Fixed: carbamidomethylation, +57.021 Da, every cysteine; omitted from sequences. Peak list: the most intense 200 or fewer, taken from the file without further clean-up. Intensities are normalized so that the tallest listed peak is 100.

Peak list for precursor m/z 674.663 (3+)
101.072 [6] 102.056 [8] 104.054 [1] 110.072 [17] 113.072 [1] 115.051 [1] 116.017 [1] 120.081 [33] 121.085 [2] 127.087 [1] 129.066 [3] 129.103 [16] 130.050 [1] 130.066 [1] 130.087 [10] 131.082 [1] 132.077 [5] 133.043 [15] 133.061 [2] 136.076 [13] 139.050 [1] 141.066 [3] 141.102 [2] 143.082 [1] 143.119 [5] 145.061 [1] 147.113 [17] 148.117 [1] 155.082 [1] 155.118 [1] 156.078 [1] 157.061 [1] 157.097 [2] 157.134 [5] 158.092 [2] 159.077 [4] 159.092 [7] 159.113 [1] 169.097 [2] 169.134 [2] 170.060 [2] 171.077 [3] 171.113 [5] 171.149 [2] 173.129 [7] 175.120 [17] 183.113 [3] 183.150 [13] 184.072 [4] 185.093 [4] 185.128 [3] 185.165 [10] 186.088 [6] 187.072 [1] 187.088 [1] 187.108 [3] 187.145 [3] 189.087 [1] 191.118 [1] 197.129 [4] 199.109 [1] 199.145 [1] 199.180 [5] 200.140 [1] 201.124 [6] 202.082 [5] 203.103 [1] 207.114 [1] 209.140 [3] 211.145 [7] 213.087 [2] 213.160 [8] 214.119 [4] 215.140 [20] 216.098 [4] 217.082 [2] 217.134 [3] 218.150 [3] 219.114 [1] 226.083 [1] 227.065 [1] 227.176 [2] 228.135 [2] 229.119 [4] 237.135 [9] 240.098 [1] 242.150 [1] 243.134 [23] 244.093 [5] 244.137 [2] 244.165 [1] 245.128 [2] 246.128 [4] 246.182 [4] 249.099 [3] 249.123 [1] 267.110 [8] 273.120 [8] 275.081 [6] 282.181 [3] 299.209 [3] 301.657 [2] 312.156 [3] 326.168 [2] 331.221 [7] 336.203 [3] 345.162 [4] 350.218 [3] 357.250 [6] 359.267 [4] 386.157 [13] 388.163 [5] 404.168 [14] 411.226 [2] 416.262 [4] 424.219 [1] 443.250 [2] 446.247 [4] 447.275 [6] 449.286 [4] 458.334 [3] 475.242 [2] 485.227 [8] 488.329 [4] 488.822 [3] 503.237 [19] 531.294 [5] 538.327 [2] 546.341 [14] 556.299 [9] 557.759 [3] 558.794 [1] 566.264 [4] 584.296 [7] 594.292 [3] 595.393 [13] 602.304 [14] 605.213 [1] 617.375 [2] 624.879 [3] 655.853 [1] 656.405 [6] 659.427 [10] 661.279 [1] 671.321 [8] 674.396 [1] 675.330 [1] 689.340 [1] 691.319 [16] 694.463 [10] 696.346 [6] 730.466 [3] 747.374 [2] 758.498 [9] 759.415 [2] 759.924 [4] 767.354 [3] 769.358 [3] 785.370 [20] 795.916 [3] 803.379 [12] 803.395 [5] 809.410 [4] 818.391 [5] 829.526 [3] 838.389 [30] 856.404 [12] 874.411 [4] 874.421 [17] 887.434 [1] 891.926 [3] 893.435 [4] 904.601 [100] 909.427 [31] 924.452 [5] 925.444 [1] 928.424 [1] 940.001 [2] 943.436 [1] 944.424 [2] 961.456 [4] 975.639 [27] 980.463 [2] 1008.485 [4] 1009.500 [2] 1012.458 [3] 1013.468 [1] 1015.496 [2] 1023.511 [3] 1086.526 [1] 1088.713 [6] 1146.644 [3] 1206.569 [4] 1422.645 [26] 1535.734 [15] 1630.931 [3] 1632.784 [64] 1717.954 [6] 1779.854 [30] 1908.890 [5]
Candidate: IEFPISECCILVDDRR
Estimated probability: 99%
Modified residues: only the fixed ones | Molecular formula: C86H140N24O28S2 | Cleavages seen: 9 of 15 | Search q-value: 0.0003 | From protein: Metacaspase-5 (MCA5, Q8IEW1) | Location: 95-110 | Taxon: Trypanosoma brucei | Measured neutral mass: 2020.967 Da | Stretches of unproven order: S6-E7, C8-D13
What each peak is:
102.06 → Imm-E
120.08 → Imm-F
121.09 → Imm-F M+1
133.04 → Imm-C(cam)
158.09 → y1-NH3
175.12 → y1
215.14 → a2
243.13 → b2
244.14 → b2 M+1
331.22 → y2
446.25 → y3
1206.57 → y9
1422.65 → y11
1535.73 → y12
1632.78 → y13
1779.85 → y14
1908.89 → y15

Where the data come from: Species of origin: Trypanosoma brucei. Sample conditions: material: cells; time: bloodstream form. The sample was digested using trypsin. Analysis was carried out on Q Exactive. Peaks come from MaxQuant's processed lists, in which most multiply charged fragments are given as 1+.